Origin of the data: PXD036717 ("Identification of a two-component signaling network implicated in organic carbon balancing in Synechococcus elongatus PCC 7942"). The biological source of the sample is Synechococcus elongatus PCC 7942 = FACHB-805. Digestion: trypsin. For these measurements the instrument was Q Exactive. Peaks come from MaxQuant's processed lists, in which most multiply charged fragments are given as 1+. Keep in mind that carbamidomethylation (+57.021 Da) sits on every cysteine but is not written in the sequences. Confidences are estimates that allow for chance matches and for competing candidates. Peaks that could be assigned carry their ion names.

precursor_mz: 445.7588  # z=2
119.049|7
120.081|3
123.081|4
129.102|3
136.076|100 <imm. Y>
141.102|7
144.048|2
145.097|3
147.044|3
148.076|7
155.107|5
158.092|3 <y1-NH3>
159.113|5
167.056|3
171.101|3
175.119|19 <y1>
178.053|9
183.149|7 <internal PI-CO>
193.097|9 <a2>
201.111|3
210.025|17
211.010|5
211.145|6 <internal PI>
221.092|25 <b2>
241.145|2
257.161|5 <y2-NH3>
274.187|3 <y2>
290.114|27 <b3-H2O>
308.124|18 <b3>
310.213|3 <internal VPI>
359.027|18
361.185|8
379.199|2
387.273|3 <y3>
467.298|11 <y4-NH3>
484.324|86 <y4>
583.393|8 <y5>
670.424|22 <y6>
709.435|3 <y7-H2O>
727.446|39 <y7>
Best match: YGSVPIVR
Probability correct: 99%
Competing matches: none in contention
Modifications: none; Bond coverage: 7 of 7; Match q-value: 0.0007; Order not fixed by the main ion series: none